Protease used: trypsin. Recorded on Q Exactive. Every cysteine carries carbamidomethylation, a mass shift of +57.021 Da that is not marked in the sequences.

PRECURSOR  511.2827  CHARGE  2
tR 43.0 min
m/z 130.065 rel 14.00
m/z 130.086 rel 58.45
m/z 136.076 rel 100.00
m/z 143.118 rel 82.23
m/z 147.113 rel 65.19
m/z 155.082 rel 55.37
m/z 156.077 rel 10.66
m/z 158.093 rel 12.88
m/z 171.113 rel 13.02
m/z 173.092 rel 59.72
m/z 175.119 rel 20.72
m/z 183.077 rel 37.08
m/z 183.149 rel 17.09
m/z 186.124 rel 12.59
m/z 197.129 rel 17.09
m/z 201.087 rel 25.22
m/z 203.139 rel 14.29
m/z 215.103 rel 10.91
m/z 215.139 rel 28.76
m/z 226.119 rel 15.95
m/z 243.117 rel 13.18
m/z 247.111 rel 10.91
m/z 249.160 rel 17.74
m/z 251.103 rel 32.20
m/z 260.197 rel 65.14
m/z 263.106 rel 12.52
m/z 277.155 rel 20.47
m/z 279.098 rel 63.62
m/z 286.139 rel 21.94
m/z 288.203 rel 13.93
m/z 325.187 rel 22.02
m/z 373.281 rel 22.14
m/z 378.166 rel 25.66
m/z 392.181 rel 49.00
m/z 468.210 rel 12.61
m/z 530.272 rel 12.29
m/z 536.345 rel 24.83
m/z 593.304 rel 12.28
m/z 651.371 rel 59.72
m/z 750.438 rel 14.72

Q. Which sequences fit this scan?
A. EAAVDYLLK (prob. 0.99)

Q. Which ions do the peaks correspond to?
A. 130.086 y1-NH3 | 136.076 imm Y | 143.118 int. AV-CO | 147.113 y1 | 171.113 int. AV | 173.092 a2 | 183.077 b2-H2O | 201.087 b2 | 215.103 int. VD | 249.160 int. YL-CO | 251.103 int. DY-CO | 260.197 y2 | 277.155 int. YL | 279.098 int. DY | 286.139 int. AVD | 373.281 y3 | 378.166 int. VDY | 392.181 int. DYL | 468.210 b5-H2O | 536.345 y4 | 651.371 y5 | 750.438 y6

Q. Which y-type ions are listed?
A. y1, y2, y3, y4, y5 and y6.

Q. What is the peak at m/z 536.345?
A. Peak m/z 536.345 -> y4: the last 4 residues (YLLK), charge 1+.

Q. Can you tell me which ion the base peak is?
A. m/z 136.076 is imm Y: the immonium ion of tyrosine.

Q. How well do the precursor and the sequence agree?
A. The error is +1.6 ppm relative to the theoretical m/z of 511.2819.